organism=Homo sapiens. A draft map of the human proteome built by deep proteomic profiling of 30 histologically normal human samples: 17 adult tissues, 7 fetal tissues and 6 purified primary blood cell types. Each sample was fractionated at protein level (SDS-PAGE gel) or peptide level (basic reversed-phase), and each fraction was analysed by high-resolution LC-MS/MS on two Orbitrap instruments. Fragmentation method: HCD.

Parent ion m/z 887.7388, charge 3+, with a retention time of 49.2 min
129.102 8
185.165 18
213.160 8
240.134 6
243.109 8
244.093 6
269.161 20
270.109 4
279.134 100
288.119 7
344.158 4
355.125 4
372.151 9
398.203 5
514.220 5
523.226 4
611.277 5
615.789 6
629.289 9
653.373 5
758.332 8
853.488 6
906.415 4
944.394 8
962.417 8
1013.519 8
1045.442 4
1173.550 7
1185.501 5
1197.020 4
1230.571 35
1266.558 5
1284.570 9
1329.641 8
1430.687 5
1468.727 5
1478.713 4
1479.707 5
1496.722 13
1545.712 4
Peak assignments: 269.161 = y2 +HI, 398.203 = y3 +E, 653.373 = y5 +RV, 853.488 = y7 +SL, 1013.519 = y8 +C(cam), 1173.550 = y9 +C(cam), 1230.571 = y10 +G, 615.789 = y10(2+), 1329.641 = y11 +V, 1430.687 = y12 +T, 1545.712 = y13 +D, 243.109 = b3 +AGN, 372.151 = b4 +E, 629.289 = b6 +KE, 758.332 = b7 +E, 944.394 = b9 +GE, 1045.442 = b10 +T, 523.226 = b10(2+), 1197.020 = b22(2+), 240.134 = y4-H2O(2+), 355.125 = b4-NH3, 611.277 = b6-H2O, 514.220 = b10-H2O(2+), 344.158 = a4, 244.093 = internal NE, 270.109 = internal GET-H2O, 288.119 = internal GET
ID: AGNEKEEGETADTVGC(cam)C(cam)SLRVEHI - firm, 99%
PTMs: carbamidomethylation on C16 and carbamidomethylation on C17; Formula: C106H173N33O43S2; Error: +5.2 ppm; Bond coverage: 16 of 23; Taxon: Homo sapiens; Precursor neutral mass: 2660.195 Da; Order not shown by the fragments: A1-N3, K5-E6, G8-E9, S18-L19, R20-V21, H23-I24